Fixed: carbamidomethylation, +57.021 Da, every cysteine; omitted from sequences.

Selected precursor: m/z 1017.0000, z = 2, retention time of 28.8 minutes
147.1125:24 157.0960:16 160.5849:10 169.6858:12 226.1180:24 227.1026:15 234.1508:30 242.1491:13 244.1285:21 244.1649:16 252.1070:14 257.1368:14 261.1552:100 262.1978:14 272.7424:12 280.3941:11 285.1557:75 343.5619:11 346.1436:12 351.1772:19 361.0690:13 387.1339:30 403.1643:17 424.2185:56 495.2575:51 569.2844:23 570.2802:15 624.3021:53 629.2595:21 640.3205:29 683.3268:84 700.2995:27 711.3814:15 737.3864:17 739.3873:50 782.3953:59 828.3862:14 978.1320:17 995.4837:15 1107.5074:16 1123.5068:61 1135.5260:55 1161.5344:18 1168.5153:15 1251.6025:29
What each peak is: 147.1125 y1, 157.0960 b1, 227.1026 internal-PE, 244.1285 y2-NH3, 252.1070 internal-HN, 261.1552 y2, 285.1557 b2, 351.1772 internal-HNV, 387.1339 internal-PEC, 403.1643 internal-ECL, 424.2185 y3, 495.2575 y4, 569.2844 b4, 624.3021 y5, 629.2595 internal-PECLE, 683.3268 b5, 700.2995 internal-PECLEA, 737.3864 y6, 782.3953 b6, 1123.5068 y9, 1251.6025 y10
Shortlist:
1. (+43.01)-LQFHNVKPECLEAYNK (prob. 0.99)
Mass error: +0.9 ppm | Intensity explained: 64% | Protein's organism: Homo sapiens | Measured neutral mass: 2031.985 Da | Order taken from the database: F3-H4, P8-C10

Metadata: The sample derives from Homo sapiens. enzyme=trypsin. Fragmentation method: HCD.